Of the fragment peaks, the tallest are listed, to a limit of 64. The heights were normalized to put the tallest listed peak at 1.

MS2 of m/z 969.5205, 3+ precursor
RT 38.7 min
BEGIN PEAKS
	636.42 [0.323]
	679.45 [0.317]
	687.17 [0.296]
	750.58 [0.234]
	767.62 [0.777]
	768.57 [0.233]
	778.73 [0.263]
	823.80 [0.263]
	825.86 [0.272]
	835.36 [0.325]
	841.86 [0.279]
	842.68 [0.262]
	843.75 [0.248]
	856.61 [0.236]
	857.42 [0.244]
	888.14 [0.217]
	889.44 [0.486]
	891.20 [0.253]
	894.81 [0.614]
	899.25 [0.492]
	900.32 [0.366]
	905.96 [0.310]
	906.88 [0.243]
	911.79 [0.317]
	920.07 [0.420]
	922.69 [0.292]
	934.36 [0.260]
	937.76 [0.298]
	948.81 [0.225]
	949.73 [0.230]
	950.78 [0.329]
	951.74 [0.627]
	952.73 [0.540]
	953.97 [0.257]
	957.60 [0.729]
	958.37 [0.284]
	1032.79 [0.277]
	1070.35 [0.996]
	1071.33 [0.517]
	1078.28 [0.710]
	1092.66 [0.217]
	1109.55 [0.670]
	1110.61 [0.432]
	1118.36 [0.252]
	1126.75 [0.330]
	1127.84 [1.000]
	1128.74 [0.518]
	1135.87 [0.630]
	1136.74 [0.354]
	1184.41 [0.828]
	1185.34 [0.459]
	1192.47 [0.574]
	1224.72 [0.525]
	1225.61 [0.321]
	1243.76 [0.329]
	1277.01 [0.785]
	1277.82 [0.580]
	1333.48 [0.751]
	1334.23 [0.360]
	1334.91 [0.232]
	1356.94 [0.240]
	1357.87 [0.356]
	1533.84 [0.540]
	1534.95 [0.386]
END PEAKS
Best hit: no reliable match

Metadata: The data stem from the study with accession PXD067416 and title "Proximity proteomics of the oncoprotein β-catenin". Source species: Homo sapiens. Experimental condition: strain: HEK293T; material: cells, streptavidin pull-down of biotinylated proteins; treatment: biotin; dose: 50 µM biotin; time: 18 h biotin labelling; medium: DMEM with 10% fetal bovine serum. Digestion enzyme: trypsin. Mass spectrometer LTQ Orbitrap Velos, fragmentation CID. Expect fragment mass errors of up to 0.5 m/z.